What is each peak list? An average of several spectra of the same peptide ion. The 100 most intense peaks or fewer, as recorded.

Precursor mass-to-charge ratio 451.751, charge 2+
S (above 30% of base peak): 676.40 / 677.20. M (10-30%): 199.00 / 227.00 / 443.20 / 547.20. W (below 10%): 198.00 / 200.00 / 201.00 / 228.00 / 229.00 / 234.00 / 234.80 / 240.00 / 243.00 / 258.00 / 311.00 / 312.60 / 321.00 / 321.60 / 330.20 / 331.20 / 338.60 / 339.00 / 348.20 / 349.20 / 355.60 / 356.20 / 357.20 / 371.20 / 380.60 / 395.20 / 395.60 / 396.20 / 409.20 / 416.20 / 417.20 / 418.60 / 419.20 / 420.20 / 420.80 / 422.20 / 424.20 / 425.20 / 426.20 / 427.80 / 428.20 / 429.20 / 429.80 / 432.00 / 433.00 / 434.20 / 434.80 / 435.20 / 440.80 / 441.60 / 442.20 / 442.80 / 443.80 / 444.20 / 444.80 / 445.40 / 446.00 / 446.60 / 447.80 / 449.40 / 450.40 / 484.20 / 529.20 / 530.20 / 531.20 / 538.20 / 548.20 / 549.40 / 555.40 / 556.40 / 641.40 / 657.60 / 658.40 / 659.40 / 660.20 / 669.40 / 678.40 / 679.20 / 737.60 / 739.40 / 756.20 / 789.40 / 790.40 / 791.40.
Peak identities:
348.20: y3 +NSK
419.20: y4 +A
547.20: y5 +Q
676.40: y6 +E
789.40: y7 +L
227.00: b2 +IL
356.20: b3 +E
484.20: b4 +Q
555.40: b5 +A
669.40: b6 +N
530.20: y5-17
442.80: p-18^2
357.20: b3 isotope
420.20: y4 isotope
531.20: y5-17 isotope
548.20: y5 isotope
556.40: b5 isotope
790.40: y7 isotope
Matches:
#1 ILEQANSK 0.99
Mods: none
Formula: C38H67N11O14
Calculated monoisotopic mass: 901.4869 Da
Share of listed intensity explained: 44%
Bond coverage: 6 of 7
Order not shown by the fragments: S7-K8

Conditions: Sample organism: Danio rerio. Ions fragmented via CID. Fragments were measured at unit resolution, so match them within 0.5 m/z.